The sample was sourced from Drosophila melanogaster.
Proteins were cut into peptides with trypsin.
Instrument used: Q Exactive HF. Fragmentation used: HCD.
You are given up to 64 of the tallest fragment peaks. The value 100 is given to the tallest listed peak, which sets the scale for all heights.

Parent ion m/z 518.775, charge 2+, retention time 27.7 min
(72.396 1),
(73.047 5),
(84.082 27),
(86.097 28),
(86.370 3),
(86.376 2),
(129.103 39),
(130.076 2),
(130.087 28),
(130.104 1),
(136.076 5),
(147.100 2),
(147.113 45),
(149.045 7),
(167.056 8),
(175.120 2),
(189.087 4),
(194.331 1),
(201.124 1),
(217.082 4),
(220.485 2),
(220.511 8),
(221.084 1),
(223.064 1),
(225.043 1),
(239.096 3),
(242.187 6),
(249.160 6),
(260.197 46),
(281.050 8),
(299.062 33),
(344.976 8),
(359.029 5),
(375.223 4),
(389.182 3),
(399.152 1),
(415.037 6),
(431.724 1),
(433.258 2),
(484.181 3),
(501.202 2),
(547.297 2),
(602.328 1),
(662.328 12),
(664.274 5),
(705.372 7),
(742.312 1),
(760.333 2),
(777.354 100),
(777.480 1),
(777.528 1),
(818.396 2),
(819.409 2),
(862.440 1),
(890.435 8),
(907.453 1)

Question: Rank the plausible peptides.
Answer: LYRNDDLK
Confidence: 99%

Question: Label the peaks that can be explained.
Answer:
- 777.354: b6
- 260.197: y2
- 147.113: y1
- 129.103: y1-H2O
- 86.097: imm. L/I
- 130.087: y1-NH3
- 84.082: imm. K-NH3
- 662.328: b5
- 890.435: b7
- 249.160: a2
- 242.187: y2-H2O
- 136.076: imm. Y
- 375.223: y3
- 389.182: b6++
- 433.258: b3
- 760.333: b6-NH3
- 547.297: b4
- 862.440: a7

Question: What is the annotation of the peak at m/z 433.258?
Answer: m/z 433.258 = b3; the first 3 residues (LYR), charge 1+.

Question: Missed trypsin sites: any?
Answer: missed=1; after R3.

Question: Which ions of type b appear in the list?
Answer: b3, b4, b5, b6 and b7.